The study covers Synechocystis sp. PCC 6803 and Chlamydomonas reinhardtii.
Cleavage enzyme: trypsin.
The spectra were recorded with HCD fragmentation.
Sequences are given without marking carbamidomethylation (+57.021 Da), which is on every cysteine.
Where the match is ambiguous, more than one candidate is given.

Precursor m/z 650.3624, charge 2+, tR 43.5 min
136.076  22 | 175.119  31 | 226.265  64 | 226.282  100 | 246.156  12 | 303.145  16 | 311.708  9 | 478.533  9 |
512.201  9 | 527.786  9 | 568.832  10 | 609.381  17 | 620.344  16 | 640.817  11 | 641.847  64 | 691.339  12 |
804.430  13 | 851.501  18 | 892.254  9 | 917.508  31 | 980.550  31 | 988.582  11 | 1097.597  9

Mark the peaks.
175.119 is y1, 246.156 is y2, 609.381 is y5, 851.501 is y7, 980.550 is y8, 568.832 is y9^2, 691.339 is b5, 804.430 is b6, 917.508 is b7, 527.786 is b8^2, 303.145 is b2-NH3, 641.847 is precursor-NH3^2, 136.076 is imm(Y)

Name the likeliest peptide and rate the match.
YRELELIHAR [almost certain]

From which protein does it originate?
Chlorophyll a-b binding protein of LHCII type I, chloroplastic (cabII-1, P14273, Chlamydomonas reinhardtii), residues 82 to 91 (other genes whose proteins hold it: 12).